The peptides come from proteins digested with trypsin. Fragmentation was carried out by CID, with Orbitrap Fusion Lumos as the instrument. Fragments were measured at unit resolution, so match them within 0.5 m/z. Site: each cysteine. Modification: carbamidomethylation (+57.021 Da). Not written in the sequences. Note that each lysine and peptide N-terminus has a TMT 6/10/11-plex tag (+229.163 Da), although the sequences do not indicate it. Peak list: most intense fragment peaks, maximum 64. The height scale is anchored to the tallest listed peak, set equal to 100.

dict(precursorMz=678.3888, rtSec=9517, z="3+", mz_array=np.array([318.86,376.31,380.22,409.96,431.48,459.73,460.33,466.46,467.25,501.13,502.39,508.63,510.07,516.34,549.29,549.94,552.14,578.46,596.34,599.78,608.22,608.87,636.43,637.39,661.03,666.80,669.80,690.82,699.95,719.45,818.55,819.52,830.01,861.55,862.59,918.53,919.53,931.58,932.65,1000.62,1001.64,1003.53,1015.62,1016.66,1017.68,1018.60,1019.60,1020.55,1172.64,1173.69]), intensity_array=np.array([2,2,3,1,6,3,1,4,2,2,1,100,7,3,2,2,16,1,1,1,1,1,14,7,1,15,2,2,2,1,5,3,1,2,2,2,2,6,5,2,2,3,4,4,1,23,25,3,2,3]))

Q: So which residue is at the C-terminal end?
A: Lysine, written K.

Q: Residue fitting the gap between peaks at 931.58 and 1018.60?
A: Observed 87.02, residue mass 87.03, matched to serine (S).

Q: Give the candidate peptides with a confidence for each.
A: INDFVLSPGPQPYK (99%)

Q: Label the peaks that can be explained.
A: y1 376.31, y5++ 431.48, y6++ 459.73, y7++ 508.63, b7++ 510.07, y8++ 552.14, y3 636.43, y3 isotope 637.39, b5 818.55, b5 isotope 819.52, b6 931.58, b7-H2O 1000.62, y7 1015.62, b7 1018.60, b9 1172.64

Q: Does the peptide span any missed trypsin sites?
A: The peptide contains none.

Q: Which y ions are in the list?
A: y1, y3, y5, y6, y7 and y8.

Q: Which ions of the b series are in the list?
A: b5, b6, b7 and b9.

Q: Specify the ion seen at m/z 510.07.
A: It is b7++ at m/z 510.07: the first 7 residues (INDFVLS), charge 2+.